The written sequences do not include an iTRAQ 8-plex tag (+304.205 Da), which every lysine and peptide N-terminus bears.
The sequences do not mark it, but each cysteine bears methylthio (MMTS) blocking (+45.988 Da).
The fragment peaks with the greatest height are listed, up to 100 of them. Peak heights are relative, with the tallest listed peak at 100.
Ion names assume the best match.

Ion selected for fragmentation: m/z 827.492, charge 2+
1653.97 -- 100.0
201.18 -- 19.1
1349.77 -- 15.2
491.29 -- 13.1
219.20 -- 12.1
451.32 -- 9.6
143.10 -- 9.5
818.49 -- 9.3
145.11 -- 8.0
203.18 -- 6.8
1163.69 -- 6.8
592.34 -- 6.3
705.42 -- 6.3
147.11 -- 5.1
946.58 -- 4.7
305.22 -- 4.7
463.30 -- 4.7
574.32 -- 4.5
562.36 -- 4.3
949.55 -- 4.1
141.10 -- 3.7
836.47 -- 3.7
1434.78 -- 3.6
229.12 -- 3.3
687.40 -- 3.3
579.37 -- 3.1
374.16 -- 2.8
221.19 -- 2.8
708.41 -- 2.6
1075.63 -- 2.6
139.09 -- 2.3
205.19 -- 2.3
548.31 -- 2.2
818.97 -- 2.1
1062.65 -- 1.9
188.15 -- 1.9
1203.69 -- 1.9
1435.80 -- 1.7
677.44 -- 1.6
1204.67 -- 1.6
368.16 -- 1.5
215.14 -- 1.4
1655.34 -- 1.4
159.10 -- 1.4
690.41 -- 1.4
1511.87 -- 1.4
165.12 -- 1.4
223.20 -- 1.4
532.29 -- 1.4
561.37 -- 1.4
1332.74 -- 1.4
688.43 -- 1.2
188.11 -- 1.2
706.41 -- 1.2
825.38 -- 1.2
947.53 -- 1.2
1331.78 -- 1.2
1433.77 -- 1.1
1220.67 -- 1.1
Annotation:
451.32,y1 +K
579.37,y2 +Q
708.41,y3 +E
836.47,y4 +Q
949.55,y5 +L
1062.65,y6 +L
1163.69,y7 +T
491.29,b1 +W
592.34,b2 +T
705.42,b3 +L
818.49,b4 +L
946.58,b5 +Q
562.36,y2-NH3
690.41,y3-H2O
574.32,b2-H2O
687.40,b3-H2O
463.30,a1
818.97,precursor-NH3++
1653.97,precursor
Best match: WTLLQEQK
Reliability: secure, 99%
PTMs: only the fixed ones; Theoretical neutral mass: 1652.9711 Da; Intensity explained: 58%; Cleavages seen: 7 of 7; Source protein: Keratin, type II cytoskeletal 7 (KRT7, P08729); Order not shown by the fragments: none

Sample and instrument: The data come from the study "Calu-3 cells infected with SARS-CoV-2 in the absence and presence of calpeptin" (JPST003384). The biological source of the sample is Homo sapiens. Experimental condition: strain: Calu-3; material: cells. The digest was prepared with trypsin. The mass spectrometer was TripleTOF 5600.